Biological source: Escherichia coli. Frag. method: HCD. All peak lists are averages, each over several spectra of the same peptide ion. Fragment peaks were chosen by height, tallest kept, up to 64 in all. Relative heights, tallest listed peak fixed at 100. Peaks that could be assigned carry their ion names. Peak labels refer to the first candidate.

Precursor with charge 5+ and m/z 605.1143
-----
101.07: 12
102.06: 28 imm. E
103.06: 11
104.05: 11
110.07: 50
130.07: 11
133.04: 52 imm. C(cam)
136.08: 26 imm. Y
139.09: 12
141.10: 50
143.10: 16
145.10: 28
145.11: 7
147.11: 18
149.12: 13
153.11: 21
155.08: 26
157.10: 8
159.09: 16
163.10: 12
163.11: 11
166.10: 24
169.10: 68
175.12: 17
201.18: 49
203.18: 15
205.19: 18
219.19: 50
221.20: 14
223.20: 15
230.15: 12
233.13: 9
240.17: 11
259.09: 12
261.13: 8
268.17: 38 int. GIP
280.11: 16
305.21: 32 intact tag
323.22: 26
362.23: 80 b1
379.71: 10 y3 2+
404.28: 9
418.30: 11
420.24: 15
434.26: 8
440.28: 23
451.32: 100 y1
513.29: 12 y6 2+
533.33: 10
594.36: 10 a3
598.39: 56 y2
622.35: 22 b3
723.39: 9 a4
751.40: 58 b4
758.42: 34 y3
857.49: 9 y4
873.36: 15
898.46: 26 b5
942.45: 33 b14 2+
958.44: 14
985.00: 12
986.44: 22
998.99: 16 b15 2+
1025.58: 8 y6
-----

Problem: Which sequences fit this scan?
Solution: (+304.21)-GPYEFIC(+57.02)TGRPDEGIPAVC(+57.02)FK(+304.21) (99%)

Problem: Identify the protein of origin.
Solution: Glutamate decarboxylase alpha (gadA, P69908), residues 361 to 381 (other genes whose proteins hold it: 1).

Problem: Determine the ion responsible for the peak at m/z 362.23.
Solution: The peak at m/z 362.23 comes from b1, that is, the first residue (G), charge 1+.

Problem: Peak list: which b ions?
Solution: b1, b3, b4, b5, b14 and b15.

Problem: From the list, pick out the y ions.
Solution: y1, y2, y3, y4 and y6.